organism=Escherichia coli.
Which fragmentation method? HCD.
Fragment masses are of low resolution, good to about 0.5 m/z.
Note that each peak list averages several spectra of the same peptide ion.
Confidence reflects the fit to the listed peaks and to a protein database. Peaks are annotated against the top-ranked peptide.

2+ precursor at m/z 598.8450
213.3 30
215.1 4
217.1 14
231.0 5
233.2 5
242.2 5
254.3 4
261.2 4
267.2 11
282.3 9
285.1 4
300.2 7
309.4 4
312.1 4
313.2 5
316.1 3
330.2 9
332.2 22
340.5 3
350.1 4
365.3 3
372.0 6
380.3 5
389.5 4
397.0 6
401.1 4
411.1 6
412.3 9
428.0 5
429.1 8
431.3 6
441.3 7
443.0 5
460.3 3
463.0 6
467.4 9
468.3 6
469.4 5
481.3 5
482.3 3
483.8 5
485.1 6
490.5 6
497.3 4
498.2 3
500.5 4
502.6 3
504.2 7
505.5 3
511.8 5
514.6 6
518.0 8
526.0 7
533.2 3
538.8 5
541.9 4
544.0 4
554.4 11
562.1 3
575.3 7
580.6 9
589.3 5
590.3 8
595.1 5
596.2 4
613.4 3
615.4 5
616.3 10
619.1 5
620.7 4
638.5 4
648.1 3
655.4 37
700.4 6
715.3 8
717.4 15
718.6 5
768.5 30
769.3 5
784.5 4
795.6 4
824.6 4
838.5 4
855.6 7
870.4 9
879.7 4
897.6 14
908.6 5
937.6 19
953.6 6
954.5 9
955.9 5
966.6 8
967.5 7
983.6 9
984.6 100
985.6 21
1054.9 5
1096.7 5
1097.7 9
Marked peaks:
213.3  b2
261.2  y2
282.3  b3-H2O
300.2  b3
380.3  y3
412.3  b4-NH3
467.4  y4
554.4  y5
655.4  y6
768.5  y7
897.6  y8
966.6  y9-H2O
984.6  y9
985.6  y9 M+1
1097.7  y10
Putative peptide: VLSEITSSL[Label:13C(6)]NK (0.99)
Elemental formula: C45[13C]6H91N13O19 | Intensity explained: 38% | Backbone bonds with an ion: 9 of 10 | Protein: Pyrroline-5-carboxylate reductase (proC, P0A9L8) | Residues: 79-89